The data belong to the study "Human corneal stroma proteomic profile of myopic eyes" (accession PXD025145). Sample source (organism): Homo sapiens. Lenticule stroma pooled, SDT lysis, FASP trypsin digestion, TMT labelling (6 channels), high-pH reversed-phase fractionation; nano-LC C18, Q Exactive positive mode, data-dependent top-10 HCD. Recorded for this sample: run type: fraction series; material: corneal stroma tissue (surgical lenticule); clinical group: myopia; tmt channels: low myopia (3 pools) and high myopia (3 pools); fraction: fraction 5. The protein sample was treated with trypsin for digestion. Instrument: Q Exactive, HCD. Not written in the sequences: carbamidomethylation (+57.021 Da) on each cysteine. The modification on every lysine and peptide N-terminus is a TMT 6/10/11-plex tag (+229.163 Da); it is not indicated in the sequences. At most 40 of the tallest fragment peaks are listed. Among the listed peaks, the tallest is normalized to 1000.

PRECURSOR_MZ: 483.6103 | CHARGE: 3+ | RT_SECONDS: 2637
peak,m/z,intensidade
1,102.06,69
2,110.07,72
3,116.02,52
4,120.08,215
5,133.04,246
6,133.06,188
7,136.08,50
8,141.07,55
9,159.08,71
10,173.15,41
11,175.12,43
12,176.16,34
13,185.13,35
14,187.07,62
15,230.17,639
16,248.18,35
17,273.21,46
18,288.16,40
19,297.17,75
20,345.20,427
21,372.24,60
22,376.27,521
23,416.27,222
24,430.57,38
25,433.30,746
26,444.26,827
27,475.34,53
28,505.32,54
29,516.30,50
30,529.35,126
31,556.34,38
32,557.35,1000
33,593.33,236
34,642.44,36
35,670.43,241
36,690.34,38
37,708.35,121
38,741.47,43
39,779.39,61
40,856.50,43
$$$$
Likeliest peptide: DVIIADCGK
Match confidence: confident
Calculated mass: 1447.8110 Da | Error: -1.4 ppm | Share of listed intensity explained: 82% | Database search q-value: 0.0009 | Organism: Homo sapiens | Observed mass: 1447.809 Da
Explained peaks:
y1 +K	376.27
y2 +G	433.30
y3 +C	593.33
y3^2	297.17
y4 +D	708.35
y5 +A	779.39
b1 +D	345.20
b2 +V	444.26
b3 +I	557.35
b4 +I	670.43
b5 +A	741.47
b6 +D	856.50
y4-H2O	690.34
a2	416.27
a3	529.35
a4	642.44
internal AD-CO	159.08
internal IA	185.13
internal AD	187.07
imm. C(cam)	133.04
intact tag	230.17